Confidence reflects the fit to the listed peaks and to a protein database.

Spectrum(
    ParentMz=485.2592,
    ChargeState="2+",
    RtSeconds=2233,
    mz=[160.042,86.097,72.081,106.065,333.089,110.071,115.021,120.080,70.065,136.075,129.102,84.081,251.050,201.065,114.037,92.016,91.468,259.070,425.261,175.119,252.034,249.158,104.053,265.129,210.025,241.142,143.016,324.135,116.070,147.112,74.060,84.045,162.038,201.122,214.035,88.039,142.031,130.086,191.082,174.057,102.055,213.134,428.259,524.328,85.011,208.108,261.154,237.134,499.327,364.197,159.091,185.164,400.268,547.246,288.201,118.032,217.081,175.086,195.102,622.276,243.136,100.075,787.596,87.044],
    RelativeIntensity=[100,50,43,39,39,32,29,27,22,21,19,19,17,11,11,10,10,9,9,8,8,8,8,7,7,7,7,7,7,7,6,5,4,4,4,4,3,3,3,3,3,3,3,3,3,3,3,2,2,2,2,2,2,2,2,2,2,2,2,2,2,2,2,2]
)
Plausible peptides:
1) KSDDVHLR | 0.95
Modified residues: none
Chemical formula: C40H68N14O14
Calculated monoisotopic mass: 968.5039 Da
Precursor error: -0.1 ppm
Intensity explained: 24%
From protein: Lysine-specific demethylase 2B (KDM2B, Q8NHM5)
Protein's organism: Homo sapiens
Measured neutral mass: 968.504 Da
Order not fixed by the main ion series: K1-D4
Labelled peaks:
* 72.081 = Imm-V
* 84.081 = Imm-K-NH3
* 86.097 = Imm-L/I
* 88.039 = Imm-D
* 110.071 = Imm-H
* 175.119 = y1
* 288.201 = y2
* 425.261 = y3
* 524.328 = y4

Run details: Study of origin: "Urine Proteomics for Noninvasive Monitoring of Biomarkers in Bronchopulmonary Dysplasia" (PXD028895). Source species: Homo sapiens. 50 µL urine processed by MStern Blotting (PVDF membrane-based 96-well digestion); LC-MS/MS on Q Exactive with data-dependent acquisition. The sample: material: urine; time: within 72 hours of birth; extract: MStern Blotting tryptic digest. Proteins were digested with trypsin. MS2 spectra: HCD, acquired on Q Exactive.